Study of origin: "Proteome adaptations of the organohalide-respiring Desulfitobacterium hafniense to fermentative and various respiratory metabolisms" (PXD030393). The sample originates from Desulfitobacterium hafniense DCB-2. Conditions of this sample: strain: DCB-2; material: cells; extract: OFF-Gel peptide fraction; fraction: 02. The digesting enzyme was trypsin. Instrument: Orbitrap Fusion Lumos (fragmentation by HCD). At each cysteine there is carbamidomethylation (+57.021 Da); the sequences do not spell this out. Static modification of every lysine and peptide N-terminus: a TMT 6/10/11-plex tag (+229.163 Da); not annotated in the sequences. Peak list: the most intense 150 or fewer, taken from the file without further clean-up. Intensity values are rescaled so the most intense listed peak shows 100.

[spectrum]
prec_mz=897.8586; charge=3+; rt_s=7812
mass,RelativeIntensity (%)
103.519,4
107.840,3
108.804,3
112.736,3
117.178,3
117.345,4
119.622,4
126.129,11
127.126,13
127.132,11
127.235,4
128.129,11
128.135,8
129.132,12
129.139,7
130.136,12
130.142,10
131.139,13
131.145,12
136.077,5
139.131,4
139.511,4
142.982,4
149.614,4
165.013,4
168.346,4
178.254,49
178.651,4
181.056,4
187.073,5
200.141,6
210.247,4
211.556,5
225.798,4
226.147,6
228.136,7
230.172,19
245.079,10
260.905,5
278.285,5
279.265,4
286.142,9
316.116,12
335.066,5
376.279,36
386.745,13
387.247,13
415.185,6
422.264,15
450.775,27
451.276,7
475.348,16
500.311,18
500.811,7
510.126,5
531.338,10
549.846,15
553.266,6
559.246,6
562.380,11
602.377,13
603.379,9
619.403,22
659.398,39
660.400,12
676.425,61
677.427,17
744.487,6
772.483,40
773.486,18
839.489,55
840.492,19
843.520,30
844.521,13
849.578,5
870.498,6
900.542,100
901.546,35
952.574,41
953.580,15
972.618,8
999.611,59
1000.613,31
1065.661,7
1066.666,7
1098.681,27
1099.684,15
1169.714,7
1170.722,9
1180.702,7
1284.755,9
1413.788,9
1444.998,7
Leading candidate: STLAGIAGVVADEVNILYGGSVK
Estimated confidence: near certain
Other candidates: none
Theoretical neutral mass: 2690.5260 Da
Mass error: +10.4 ppm
Backbone bonds with an ion: 19 of 22
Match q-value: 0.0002
Protein: Triosephosphate isomerase (tpiA, B8FXW1)
Residues whose order the peaks leave open: S1-L3, V14-N15
Assigned peaks: {"126.129": "reporter", "127.126": "reporter", "127.132": "reporter", "128.129": "reporter", "128.135": "reporter", "129.132": "reporter", "129.139": "reporter", "130.136": "reporter", "130.142": "reporter", "131.139": "reporter", "131.145": "reporter", "136.077": "Y immonium", "187.073": "int AD", "200.141": "int NI-CO", "228.136": "int NI", "230.172": "cleaved tag", "245.079": "int DE", "286.142": "int VAD", "316.116": "int ADE", "376.279": "y1", "415.185": "int VADE", "475.348": "y2", "531.338": "b3", "562.380": "y3", "602.377": "b4", "603.379": "b4 isotope", "619.403": "y4", "659.398": "b5", "660.400": "b5 isotope", "676.425": "y5", "677.427": "y5 isotope", "744.487": "a6", "772.483": "b6", "773.486": "b6 isotope", "839.489": "y6", "840.492": "y6 isotope", "843.520": "b7", "844.521": "b7 isotope", "900.542": "b8", "901.546": "b8 isotope", "952.574": "y7", "953.580": "y7 isotope", "999.611": "b9", "1000.613": "b9 isotope", "1065.661": "y8", "1066.666": "y8 isotope", "1098.681": "b10", "1099.684": "b10 isotope", "1169.714": "b11", "1170.722": "b11 isotope", "1284.755": "b12", "1413.788": "b13"}